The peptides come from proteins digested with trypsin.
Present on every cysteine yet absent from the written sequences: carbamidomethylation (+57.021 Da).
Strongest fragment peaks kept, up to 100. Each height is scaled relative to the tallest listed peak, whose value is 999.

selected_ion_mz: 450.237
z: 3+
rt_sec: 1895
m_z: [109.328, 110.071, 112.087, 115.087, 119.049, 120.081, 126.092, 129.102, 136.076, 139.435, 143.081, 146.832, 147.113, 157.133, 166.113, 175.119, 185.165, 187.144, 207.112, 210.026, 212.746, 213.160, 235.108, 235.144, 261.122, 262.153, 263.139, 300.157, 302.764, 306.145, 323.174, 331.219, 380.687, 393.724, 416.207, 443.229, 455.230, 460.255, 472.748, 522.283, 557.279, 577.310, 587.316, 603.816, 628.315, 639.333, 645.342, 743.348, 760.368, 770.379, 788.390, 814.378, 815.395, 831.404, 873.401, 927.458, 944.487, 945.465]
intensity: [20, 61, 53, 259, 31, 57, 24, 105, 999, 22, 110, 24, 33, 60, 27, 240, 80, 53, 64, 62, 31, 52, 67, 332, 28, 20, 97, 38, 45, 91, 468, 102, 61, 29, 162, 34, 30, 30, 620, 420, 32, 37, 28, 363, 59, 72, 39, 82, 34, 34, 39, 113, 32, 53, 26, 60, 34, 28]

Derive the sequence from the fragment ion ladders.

The precursor at m/z 450.237 with charge 3+ has a neutral mass of 1347.689 Da.

y ladder, read from the C-terminal end, beginning with water plus a proton (19.018):
y1 175.119: +156.101 = R
y2 331.219: +156.100 = R
y ion 645.342: +314.123 = a gap that could be Q + W
y ion 760.368: +115.026 = D
y ion 831.404: +71.036 = A
y ion 944.487: +113.083 = L/I
What is left from the last y ion to MH+: 404.21 = an open gap

From the N-terminus, the b series, with one proton (1.007) as its origin:
b2 143.081: +142.074 = possibly A + A
b3 306.145: +163.064 = Y

From b 306.145, y 944.487 and the neutral mass: 99.07 = V

These steps get as far as (142.074 Da)YVLAD(314.123 Da)RR, leaving the gaps open. Mass does not tell L from I, so L stands for either.

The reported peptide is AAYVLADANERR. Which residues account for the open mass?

142.074 Da is AA, whose residues add up to 142.074.
314.123 Da is ANE, whose residues add up to 314.123.
Its calculated mass is 1347.690 Da, and the precursor gives 1347.689.

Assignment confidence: firm
Assignments: 175.12 = y1 +R, 331.22 = y2 +R, 166.11 = y2 2+, 645.34 = y5 +ANE, 323.17 = y5 2+, 760.37 = y6 +D, 380.69 = y6 2+, 831.40 = y7 +A, 416.21 = y7 2+, 944.49 = y8 +L, 472.75 = y8 2+, 522.28 = y9 2+ +V, 603.82 = y10 2+ +Y, 639.33 = y11 2+ +A, 143.08 = b2 +AA, 306.15 = b3 +Y, 557.28 = y4-NH3, 628.32 = y5-NH3, 743.35 = y6-NH3, 814.38 = y7-NH3, 927.46 = y8-NH3, 115.09 = a2, 185.17 = internal VL-CO, 207.11 = internal AY-CO, 213.16 = internal VL, 235.11 = internal AY, 235.14 = internal YV-CO, 263.14 = internal YV, 300.16 = internal LAD, 112.09 = imm R-NH3, 136.08 = imm Y